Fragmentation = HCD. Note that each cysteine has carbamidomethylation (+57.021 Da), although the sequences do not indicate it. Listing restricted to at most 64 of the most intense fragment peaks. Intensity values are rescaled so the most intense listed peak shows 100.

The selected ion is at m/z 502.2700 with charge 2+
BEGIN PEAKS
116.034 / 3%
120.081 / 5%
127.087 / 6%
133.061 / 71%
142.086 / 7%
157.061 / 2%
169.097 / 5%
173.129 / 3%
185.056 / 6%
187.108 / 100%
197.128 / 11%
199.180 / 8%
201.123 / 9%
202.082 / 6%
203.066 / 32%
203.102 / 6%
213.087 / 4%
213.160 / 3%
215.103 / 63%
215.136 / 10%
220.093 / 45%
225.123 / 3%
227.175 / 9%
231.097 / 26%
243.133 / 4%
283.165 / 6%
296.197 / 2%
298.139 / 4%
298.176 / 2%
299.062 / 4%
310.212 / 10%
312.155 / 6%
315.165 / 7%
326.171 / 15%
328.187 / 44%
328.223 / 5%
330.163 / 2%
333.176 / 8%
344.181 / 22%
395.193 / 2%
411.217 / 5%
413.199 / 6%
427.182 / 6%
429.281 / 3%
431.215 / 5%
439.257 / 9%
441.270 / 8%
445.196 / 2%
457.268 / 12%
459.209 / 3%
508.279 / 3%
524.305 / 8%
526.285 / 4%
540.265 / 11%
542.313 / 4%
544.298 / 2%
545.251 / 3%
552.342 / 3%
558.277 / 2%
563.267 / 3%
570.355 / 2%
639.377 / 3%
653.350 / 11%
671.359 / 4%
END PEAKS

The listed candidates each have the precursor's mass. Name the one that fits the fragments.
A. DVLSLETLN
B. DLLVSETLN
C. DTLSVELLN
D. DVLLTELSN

D
b and y ions matched to peaks: 3 for A, 3 for B, 2 for C and 9 for D.

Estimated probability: 99%
Peaks accounted for: y1-NH3 at 116.034, y1 at 133.061, int. LS-CO at 173.129, a2 at 187.108, int. LL-CO at 199.180, int. LS at 201.123, y2-H2O at 202.082, y2-NH3 at 203.066, int. TE-CO at 203.102, int. TE-H2O at 213.087, int. VL at 213.160, b2 at 215.103, y2 at 220.093, int. EL-H2O at 225.123, int. LL at 227.175, int. TE at 231.097, int. EL at 243.133, int. LLT-H2O at 310.212, y3-H2O at 315.165, int. LTE-H2O at 326.171, b3 at 328.187, int. LLT at 328.223, y3 at 333.176, int. LTE at 344.181, int. TELS at 431.215, b4 at 441.270, y4-NH3 at 445.196, int. LLTE at 457.268, b5-H2O at 524.305, b5 at 542.313, y5-H2O at 545.251, y5 at 563.267, b6-H2O at 653.350, b6 at 671.359